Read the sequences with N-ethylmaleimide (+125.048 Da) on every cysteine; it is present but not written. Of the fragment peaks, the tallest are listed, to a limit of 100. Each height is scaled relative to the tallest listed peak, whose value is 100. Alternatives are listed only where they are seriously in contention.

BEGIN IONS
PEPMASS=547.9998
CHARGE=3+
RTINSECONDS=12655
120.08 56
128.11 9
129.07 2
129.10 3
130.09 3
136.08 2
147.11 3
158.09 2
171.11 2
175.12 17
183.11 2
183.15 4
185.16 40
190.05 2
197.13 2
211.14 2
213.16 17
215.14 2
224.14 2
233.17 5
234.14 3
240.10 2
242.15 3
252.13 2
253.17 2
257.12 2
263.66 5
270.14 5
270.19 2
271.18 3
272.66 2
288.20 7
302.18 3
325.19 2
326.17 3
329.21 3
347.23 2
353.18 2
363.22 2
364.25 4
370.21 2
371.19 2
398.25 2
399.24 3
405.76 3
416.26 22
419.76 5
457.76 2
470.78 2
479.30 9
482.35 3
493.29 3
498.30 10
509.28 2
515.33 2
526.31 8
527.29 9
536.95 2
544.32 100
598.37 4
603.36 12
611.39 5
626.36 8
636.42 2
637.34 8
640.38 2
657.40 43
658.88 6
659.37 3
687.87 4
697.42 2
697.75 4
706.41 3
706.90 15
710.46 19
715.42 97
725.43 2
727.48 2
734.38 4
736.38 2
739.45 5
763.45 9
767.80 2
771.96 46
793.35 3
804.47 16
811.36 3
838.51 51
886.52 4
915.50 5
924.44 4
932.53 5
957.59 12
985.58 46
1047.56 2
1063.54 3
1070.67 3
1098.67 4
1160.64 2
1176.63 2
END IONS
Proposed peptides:
1) VLLRLDQFIQQLR (prob. 99%)
Mass error: +3.0 ppm; Matched intensity: 79%; Cleavages seen: 12 of 12; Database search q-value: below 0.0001; Protein: Cullin-associated NEDD8-dissociated protein 1 (Cand1, Q9VKY2); Location: 1154-1166; Precursor neutral mass: 1640.978 Da; Residues whose order the peaks leave open: none
What each peak is: {"y4": 544.32, "y11 2+": 715.42, "imm F": 120.08, "b7": 838.51, "b8": 985.58, "y12 2+": 771.96, "y5": 657.40, "a2": 185.16, "y3": 416.26, "b6": 710.46, "y1": 175.12, "b2": 213.16, "y6": 804.47, "y11-NH3 2+": 706.90, "a8": 957.59, "LRLD internal": 498.30, "y12-NH3 2+": 763.45, "y4-NH3": 527.29, "y4-H2O": 526.31, "y2": 288.20, "y10 2+": 658.88, "y7-NH3": 915.50, "b7 2+": 419.76, "y7": 932.53, "b4-NH3 2+": 233.17, "b9": 1098.67, "y5 2+": 329.21, "b8 2+": 493.29, "y11-H2O 2+": 706.41, "b4": 482.35, "y2-NH3": 271.18, "IQ internal": 242.15, "y3-NH3": 399.24, "a9": 1070.67, "QQ internal": 257.12, "y1-NH3": 158.09, "y4 2+": 272.66, "y5-NH3": 640.38, "y2-H2O": 270.19, "b12-H2O 2+": 725.43, "y8": 1047.56, "IQQ internal": 370.21, "y9": 1160.64, "y3-H2O": 398.25}

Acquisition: The biological source of the sample is Drosophila melanogaster. Sample conditions: strain: S2R+; material: cells; genotype: control knockdown (lacZ dsRNA). The proteins were cleaved with trypsin. The fragmentation method was HCD, and the measurements were made on Q Exactive Plus.